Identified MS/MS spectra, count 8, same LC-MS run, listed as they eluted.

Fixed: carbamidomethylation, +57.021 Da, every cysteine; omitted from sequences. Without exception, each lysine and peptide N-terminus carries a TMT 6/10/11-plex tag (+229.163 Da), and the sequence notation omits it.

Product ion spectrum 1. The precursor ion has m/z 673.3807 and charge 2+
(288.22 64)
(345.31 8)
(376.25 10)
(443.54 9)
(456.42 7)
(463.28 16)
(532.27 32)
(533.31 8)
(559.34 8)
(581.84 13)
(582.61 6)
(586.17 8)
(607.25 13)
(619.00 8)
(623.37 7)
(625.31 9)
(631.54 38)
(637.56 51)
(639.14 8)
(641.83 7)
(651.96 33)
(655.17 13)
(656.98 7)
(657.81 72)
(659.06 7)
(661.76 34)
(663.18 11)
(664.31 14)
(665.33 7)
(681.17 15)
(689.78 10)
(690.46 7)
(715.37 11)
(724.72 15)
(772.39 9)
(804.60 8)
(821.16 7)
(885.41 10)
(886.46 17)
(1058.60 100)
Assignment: DTLDLVGDIR
Assignment confidence: 0.90
Formula: C55[13C]4H101N14[15N]O20
Intensity explained: 29%
Ion assignments:
(288.22 64) [y(2)+]
(345.31 8) [b(1)+]
(376.25 10) [n/a]
(443.54 9) [n/a]
(456.42 7) [n/a]
(463.28 16) [n/a]
(532.27 32) [n/a]
(533.31 8) [n/a]
(559.34 8) [y(5)+ or b(3)+]
(581.84 13) [n/a]
(582.61 6) [n/a]
(586.17 8) [n/a]
(607.25 13) [n/a]
(619.00 8) [n/a]
(623.37 7) [n/a]
(625.31 9) [n/a]
(631.54 38) [n/a]
(637.56 51) [n/a]
(639.14 8) [n/a]
(641.83 7) [n/a]
(651.96 33) [n/a]
(655.17 13) [n/a]
(656.98 7) [n/a]
(657.81 72) [n/a]
(659.06 7) [n/a]
(661.76 34) [n/a]
(663.18 11) [n/a]
(664.31 14) [precursor-H2O++]
(665.33 7) [n/a]
(681.17 15) [n/a]
(689.78 10) [n/a]
(690.46 7) [n/a]
(715.37 11) [n/a]
(724.72 15) [n/a]
(772.39 9) [n/a]
(804.60 8) [n/a]
(821.16 7) [n/a]
(885.41 10) [n/a]
(886.46 17) [b(6)+]
(1058.60 100) [b(8)+]

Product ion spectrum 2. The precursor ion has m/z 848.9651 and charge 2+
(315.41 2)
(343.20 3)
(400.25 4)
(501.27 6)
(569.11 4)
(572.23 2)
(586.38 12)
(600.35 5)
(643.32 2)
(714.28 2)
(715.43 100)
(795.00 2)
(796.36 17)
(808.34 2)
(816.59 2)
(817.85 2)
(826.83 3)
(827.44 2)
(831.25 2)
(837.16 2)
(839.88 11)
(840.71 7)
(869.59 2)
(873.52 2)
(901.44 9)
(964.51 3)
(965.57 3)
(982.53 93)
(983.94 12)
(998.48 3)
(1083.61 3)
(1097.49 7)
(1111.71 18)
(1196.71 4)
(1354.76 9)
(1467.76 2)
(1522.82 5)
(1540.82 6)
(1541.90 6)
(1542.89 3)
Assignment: LGTVDWPIPANER
Assignment confidence: 0.99
Formula: C74[13C]4H122N19[15N]O22
Intensity explained: 83%
Ion assignments:
(315.41 2) [n/a]
(343.20 3) [b(1)+]
(400.25 4) [b(2)+]
(501.27 6) [b(3)+]
(569.11 4) [n/a]
(572.23 2) [a(4)+]
(586.38 12) [y(5)+]
(600.35 5) [b(4)+]
(643.32 2) [n/a]
(714.28 2) [n/a]
(715.43 100) [b(5)+]
(795.00 2) [n/a]
(796.36 17) [y(7)+]
(808.34 2) [n/a]
(816.59 2) [n/a]
(817.85 2) [n/a]
(826.83 3) [n/a]
(827.44 2) [n/a]
(831.25 2) [n/a]
(837.16 2) [n/a]
(839.88 11) [precursor-H2O++]
(840.71 7) [n/a]
(869.59 2) [n/a]
(873.52 2) [a(6)+]
(901.44 9) [b(6)+]
(964.51 3) [y(8)-H2O+]
(965.57 3) [y(8)-NH3+]
(982.53 93) [y(8)+]
(983.94 12) [n/a]
(998.48 3) [b(7)+]
(1083.61 3) [a(8)+]
(1097.49 7) [y(9)+]
(1111.71 18) [b(8)+]
(1196.71 4) [y(10)+]
(1354.76 9) [y(12)+]
(1467.76 2) [n/a]
(1522.82 5) [b(12)+]
(1540.82 6) [n/a]
(1541.90 6) [n/a]
(1542.89 3) [n/a]

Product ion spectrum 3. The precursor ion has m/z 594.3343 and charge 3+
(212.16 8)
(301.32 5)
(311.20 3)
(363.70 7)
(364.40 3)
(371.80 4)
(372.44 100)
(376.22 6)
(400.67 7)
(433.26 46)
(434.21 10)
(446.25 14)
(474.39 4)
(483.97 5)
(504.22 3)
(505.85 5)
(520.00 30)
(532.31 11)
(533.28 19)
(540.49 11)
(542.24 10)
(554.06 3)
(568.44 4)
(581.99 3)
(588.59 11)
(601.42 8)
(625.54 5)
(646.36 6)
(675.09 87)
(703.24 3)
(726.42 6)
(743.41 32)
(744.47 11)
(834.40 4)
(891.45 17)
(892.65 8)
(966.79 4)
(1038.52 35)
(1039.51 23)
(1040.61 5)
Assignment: TLMVCGFPNVGK
Assignment confidence: 0.99
Formula: C74[13C]8H135N17[15N]2O20S2
Intensity explained: 79%
Ion assignments:
(212.16 8) [n/a]
(301.32 5) [n/a]
(311.20 3) [n/a]
(363.70 7) [n/a]
(364.40 3) [n/a]
(371.80 4) [n/a]
(372.44 100) [y(5)++]
(376.22 6) [y(1)+]
(400.67 7) [n/a]
(433.26 46) [y(2)+]
(434.21 10) [y(2)+ isotope]
(446.25 14) [b(6)++ or y(6)++]
(474.39 4) [y(7)++]
(483.97 5) [n/a]
(504.22 3) [n/a]
(505.85 5) [n/a]
(520.00 30) [b(7)++]
(532.31 11) [y(3)+]
(533.28 19) [n/a]
(540.49 11) [n/a]
(542.24 10) [n/a]
(554.06 3) [n/a]
(568.44 4) [b(8)++]
(581.99 3) [n/a]
(588.59 11) [precursor-H2O+++]
(601.42 8) [n/a]
(625.54 5) [n/a]
(646.36 6) [y(4)+]
(675.09 87) [b(10)++]
(703.24 3) [b(11)++]
(726.42 6) [n/a]
(743.41 32) [y(5)+]
(744.47 11) [y(5)+ isotope]
(834.40 4) [b(5)+]
(891.45 17) [b(6)+]
(892.65 8) [b(6)+ isotope]
(966.79 4) [n/a]
(1038.52 35) [b(7)+]
(1039.51 23) [b(7)+ isotope]
(1040.61 5) [n/a]

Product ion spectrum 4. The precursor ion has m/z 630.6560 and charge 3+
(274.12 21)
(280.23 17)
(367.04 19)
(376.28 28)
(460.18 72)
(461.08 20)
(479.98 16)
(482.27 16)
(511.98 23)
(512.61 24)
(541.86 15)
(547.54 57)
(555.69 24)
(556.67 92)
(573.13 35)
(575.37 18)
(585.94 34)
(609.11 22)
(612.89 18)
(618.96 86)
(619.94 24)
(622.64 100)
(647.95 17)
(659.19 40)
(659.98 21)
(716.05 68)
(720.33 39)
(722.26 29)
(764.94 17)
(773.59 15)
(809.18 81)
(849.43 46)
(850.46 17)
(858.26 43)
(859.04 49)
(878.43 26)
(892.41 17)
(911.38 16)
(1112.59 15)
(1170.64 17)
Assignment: SEYLSTMEFLDAVR
Assignment confidence: 0.99
Formula: C81[13C]4H133N18[15N]O27S
Intensity explained: 46%
Ion assignments:
(274.12 21) [y(2)+]
(280.23 17) [n/a]
(367.04 19) [n/a]
(376.28 28) [n/a]
(460.18 72) [y(4)+]
(461.08 20) [y(4)+ isotope]
(479.98 16) [n/a]
(482.27 16) [n/a]
(511.98 23) [n/a]
(512.61 24) [n/a]
(541.86 15) [n/a]
(547.54 57) [n/a]
(555.69 24) [n/a]
(556.67 92) [n/a]
(573.13 35) [y(5)+]
(575.37 18) [n/a]
(585.94 34) [b(8)++]
(609.11 22) [b(3)+]
(612.89 18) [n/a]
(618.96 86) [n/a]
(619.94 24) [n/a]
(622.64 100) [n/a]
(647.95 17) [n/a]
(659.19 40) [b(9)++]
(659.98 21) [n/a]
(716.05 68) [b(10)++]
(720.33 39) [y(6)+]
(722.26 29) [b(4)+]
(764.94 17) [n/a]
(773.59 15) [b(11)++]
(809.18 81) [b(12)++ or b(5)+]
(849.43 46) [y(7)+]
(850.46 17) [y(7)+ isotope]
(858.26 43) [b(13)++]
(859.04 49) [n/a]
(878.43 26) [n/a]
(892.41 17) [b(6)-H2O+]
(911.38 16) [n/a]
(1112.59 15) [n/a]
(1170.64 17) [b(8)+]

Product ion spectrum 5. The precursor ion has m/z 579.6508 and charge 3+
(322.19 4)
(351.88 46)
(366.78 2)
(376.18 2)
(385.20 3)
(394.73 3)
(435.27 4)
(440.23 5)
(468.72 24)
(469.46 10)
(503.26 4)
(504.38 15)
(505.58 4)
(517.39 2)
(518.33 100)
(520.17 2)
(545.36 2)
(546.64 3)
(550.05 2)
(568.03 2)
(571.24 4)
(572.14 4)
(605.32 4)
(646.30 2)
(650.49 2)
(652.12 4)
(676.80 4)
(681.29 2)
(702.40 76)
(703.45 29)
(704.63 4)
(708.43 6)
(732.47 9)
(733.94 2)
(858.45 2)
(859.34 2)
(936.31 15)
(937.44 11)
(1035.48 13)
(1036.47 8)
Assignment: DVGACFGVPGIIFR
Assignment confidence: 0.99
Formula: C77[13C]4H126N19[15N]O20S
Intensity explained: 80%
Ion assignments:
(322.19 4) [y(2)+]
(351.88 46) [y(6)++]
(366.78 2) [n/a]
(376.18 2) [n/a]
(385.20 3) [n/a]
(394.73 3) [n/a]
(435.27 4) [y(3)+]
(440.23 5) [n/a]
(468.72 24) [b(7)++]
(469.46 10) [n/a]
(503.26 4) [y(9)++]
(504.38 15) [n/a]
(505.58 4) [n/a]
(517.39 2) [n/a]
(518.33 100) [b(8)++]
(520.17 2) [n/a]
(545.36 2) [n/a]
(546.64 3) [n/a]
(550.05 2) [n/a]
(568.03 2) [n/a]
(571.24 4) [n/a]
(572.14 4) [n/a]
(605.32 4) [y(5)+]
(646.30 2) [n/a]
(650.49 2) [n/a]
(652.12 4) [n/a]
(676.80 4) [n/a]
(681.29 2) [n/a]
(702.40 76) [y(6)+]
(703.45 29) [y(6)+ isotope]
(704.63 4) [n/a]
(708.43 6) [b(12)++]
(732.47 9) [b(5)+]
(733.94 2) [n/a]
(858.45 2) [y(8)+]
(859.34 2) [n/a]
(936.31 15) [b(7)+]
(937.44 11) [b(7)+ isotope]
(1035.48 13) [b(8)+]
(1036.47 8) [b(8)+ isotope]

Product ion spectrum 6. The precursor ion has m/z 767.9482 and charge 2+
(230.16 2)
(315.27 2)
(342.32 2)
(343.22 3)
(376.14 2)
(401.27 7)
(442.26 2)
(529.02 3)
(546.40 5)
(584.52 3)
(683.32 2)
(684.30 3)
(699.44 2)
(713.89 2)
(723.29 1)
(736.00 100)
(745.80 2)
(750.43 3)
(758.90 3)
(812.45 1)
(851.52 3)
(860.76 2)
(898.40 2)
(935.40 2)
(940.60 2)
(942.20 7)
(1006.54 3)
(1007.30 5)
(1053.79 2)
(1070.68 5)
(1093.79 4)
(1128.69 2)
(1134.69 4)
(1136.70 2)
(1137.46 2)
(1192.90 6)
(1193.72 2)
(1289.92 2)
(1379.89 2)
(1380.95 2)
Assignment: IM[+15.9949]FLTPADLLR
Assignment confidence: 0.90
Formula: C68[13C]4H120N15[15N]O18S
Intensity explained: 15%
Ion assignments:
(230.16 2) [n/a]
(315.27 2) [a(1)+]
(342.32 2) [n/a]
(343.22 3) [b(1)+]
(376.14 2) [n/a]
(401.27 7) [y(3)+]
(442.26 2) [n/a]
(529.02 3) [n/a]
(546.40 5) [n/a]
(584.52 3) [n/a]
(683.32 2) [n/a]
(684.30 3) [y(6)+]
(699.44 2) [n/a]
(713.89 2) [n/a]
(723.29 1) [n/a]
(736.00 100) [n/a]
(745.80 2) [n/a]
(750.43 3) [b(4)+]
(758.90 3) [precursor-H2O++]
(812.45 1) [n/a]
(851.52 3) [b(5)+]
(860.76 2) [n/a]
(898.40 2) [y(8)+]
(935.40 2) [n/a]
(940.60 2) [n/a]
(942.20 7) [n/a]
(1006.54 3) [n/a]
(1007.30 5) [n/a]
(1053.79 2) [n/a]
(1070.68 5) [n/a]
(1093.79 4) [n/a]
(1128.69 2) [n/a]
(1134.69 4) [b(8)+]
(1136.70 2) [n/a]
(1137.46 2) [n/a]
(1192.90 6) [n/a]
(1193.72 2) [n/a]
(1289.92 2) [n/a]
(1379.89 2) [n/a]
(1380.95 2) [n/a]

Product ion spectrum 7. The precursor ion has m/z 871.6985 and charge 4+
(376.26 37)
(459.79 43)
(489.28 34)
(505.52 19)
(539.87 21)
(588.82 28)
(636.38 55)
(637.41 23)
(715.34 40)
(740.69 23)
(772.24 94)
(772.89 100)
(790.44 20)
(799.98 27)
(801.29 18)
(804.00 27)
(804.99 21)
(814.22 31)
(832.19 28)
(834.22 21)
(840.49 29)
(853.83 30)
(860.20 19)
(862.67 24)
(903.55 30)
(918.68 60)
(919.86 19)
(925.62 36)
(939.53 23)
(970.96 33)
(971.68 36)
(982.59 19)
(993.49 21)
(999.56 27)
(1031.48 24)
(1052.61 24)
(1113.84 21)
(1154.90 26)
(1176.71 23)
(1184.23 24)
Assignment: DLGSIFM[+15.9949]SYGNIYVASCAIGSNPGQFLK
Assignment confidence: 0.90
Formula: C151[13C]8H245N35[15N]2O46S2
Intensity explained: 37%
Ion assignments:
(376.26 37) [y(1)+]
(459.79 43) [y(6)++]
(489.28 34) [y(2)+]
(505.52 19) [n/a]
(539.87 21) [n/a]
(588.82 28) [y(9)++]
(636.38 55) [y(3)+]
(637.41 23) [y(3)+ isotope]
(715.34 40) [b(5)+]
(740.69 23) [n/a]
(772.24 94) [n/a]
(772.89 100) [n/a]
(790.44 20) [n/a]
(799.98 27) [n/a]
(801.29 18) [n/a]
(804.00 27) [n/a]
(804.99 21) [n/a]
(814.22 31) [n/a]
(832.19 28) [n/a]
(834.22 21) [n/a]
(840.49 29) [n/a]
(853.83 30) [n/a]
(860.20 19) [n/a]
(862.67 24) [n/a]
(903.55 30) [b(14)++]
(918.68 60) [y(6)+]
(919.86 19) [y(6)+ isotope]
(925.62 36) [n/a]
(939.53 23) [n/a]
(970.96 33) [y(16)++]
(971.68 36) [n/a]
(982.59 19) [b(16)++]
(993.49 21) [n/a]
(999.56 27) [n/a]
(1031.48 24) [n/a]
(1052.61 24) [n/a]
(1113.84 21) [n/a]
(1154.90 26) [b(19)++]
(1176.71 23) [y(9)+]
(1184.23 24) [n/a]

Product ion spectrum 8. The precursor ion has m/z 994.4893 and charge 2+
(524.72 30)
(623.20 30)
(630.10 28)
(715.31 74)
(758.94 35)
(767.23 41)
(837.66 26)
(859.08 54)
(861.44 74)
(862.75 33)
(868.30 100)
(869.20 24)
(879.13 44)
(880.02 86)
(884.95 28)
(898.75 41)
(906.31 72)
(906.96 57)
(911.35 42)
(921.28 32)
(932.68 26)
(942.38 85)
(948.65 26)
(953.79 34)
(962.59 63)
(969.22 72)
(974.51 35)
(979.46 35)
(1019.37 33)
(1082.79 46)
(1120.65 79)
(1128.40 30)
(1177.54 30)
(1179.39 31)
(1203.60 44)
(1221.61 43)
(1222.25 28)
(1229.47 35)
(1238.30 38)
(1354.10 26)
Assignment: EEASLFLTTPFCWAS
Assignment confidence: 0.90
Formula: C89[13C]4H135N18[15N]O27S
Intensity explained: 28%
Ion assignments:
(524.72 30) [n/a]
(623.20 30) [n/a]
(630.10 28) [n/a]
(715.31 74) [n/a]
(758.94 35) [n/a]
(767.23 41) [y(6)+]
(837.66 26) [n/a]
(859.08 54) [n/a]
(861.44 74) [n/a]
(862.75 33) [n/a]
(868.30 100) [y(7)+]
(869.20 24) [y(7)+ isotope]
(879.13 44) [n/a]
(880.02 86) [n/a]
(884.95 28) [n/a]
(898.75 41) [n/a]
(906.31 72) [b(6)+]
(906.96 57) [n/a]
(911.35 42) [n/a]
(921.28 32) [n/a]
(932.68 26) [n/a]
(942.38 85) [n/a]
(948.65 26) [n/a]
(953.79 34) [n/a]
(962.59 63) [n/a]
(969.22 72) [y(8)+]
(974.51 35) [n/a]
(979.46 35) [n/a]
(1019.37 33) [b(7)+]
(1082.79 46) [n/a]
(1120.65 79) [b(8)+]
(1128.40 30) [n/a]
(1177.54 30) [n/a]
(1179.39 31) [n/a]
(1203.60 44) [n/a]
(1221.61 43) [b(9)+]
(1222.25 28) [n/a]
(1229.47 35) [y(10)+]
(1238.30 38) [n/a]
(1354.10 26) [n/a]

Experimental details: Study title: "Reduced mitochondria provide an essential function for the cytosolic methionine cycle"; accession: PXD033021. The sample originates from Paratrimastix pyriformis. Recorded for this sample: material: cells; tmt channels: differential centrifugation subcellular fractions (LOPIT). The proteins were cleaved with trypsin. Fragment spectra were generated by CID and measured on Orbitrap Fusion. Fragments were measured at unit resolution, so match them within 0.5 m/z.